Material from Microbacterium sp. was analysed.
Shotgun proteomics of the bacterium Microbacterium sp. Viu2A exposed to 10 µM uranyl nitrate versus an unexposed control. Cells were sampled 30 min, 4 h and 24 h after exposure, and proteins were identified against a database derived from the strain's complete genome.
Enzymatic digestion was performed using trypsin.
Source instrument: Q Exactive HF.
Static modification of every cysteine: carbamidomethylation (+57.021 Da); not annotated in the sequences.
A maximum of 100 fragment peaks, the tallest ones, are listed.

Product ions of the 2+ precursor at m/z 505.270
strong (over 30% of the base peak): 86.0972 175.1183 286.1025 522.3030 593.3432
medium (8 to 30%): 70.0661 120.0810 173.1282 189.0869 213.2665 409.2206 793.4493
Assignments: immonium L/I (86.0972) | y1 (175.1183) | a2 (189.0869) | b3-H2O (286.1025) | y3 (409.2206) | y4 (522.3030) | y5 (593.3432) | y7 (793.4493)
Possible sequences:
* DTSLAIYAR - 99%
Mods: none; Chemical formula: C44H72N12O15; Calculated mass: 1008.5240 Da; Intensity explained: 81%; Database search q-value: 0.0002; Observed mass: 1008.525 Da